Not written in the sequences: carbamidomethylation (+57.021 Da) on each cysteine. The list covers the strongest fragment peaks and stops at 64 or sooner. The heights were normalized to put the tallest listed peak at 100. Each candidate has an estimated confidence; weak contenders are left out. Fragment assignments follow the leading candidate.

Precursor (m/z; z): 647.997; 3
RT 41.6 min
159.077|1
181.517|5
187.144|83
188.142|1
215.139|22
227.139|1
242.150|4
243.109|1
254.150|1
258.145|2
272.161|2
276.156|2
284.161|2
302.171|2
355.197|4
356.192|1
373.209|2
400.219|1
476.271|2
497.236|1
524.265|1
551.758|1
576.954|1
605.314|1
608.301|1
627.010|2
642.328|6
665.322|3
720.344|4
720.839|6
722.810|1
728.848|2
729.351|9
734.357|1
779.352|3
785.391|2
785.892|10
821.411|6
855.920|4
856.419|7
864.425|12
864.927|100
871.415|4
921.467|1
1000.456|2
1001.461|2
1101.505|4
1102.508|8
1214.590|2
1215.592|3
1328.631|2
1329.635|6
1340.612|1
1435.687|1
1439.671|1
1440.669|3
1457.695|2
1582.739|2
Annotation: y2 at 276.156 | y4 at 476.271 | y5 at 605.314 | y6 at 734.357 | y7 at 871.415 | y8 at 1000.456 | y9 at 1101.505 | y10 at 1214.590 | y11 at 1328.631 | y12++ at 728.848 | y13++ at 785.391 | y15++ at 864.425 | b2 at 215.139 | b3 at 302.171 | b4 at 373.209 | y2-H2O at 258.145 | y12-NH3 at 1439.671 | y15-NH3++ at 855.920 | b3-H2O at 284.161 | b4-H2O at 355.197 | a2 at 187.144 | precursor-NH3+++ at 642.328 | int. SA at 159.077 | int. IQ at 242.150 | int. QN at 243.109 | int. ISA-H2O at 254.150 | int. ISA at 272.161 | int. IQN at 356.192 | int. SAIQ at 400.219 | y15-NH3++ isotope at 856.419
Call: TISAIQNLTEHEESLEK, confident, 99%
Molecular formula: C82H136N22O32; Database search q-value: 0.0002; Protein match: Uncharacterized protein (CHLRE_06g282200v5, A0A2K3DPR9); Protein's organism: Chlamydomonas reinhardtii; Order not fixed by the main ion series: T1-I2, S14-L15, E16-K17

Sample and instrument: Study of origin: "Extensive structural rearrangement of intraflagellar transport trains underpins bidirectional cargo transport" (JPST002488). The sample comes from Chlamydomonas reinhardtii. Recorded for this sample: strain: CC-4422 (dhc1b-3, mt+); genotype: dhc1b-3 temperature-sensitive dynein-2 heavy chain mutant; material: cilia; treatment: 34 °C for 10 hours, in situ DSSO cross-linking; medium: Tris-acetate-phosphate (TAP); extract: DSSO cross-linked peptides, size exclusion chromatography fraction; fraction: SEC C4. Protease: trypsin. The measurements were made on Orbitrap Eclipse.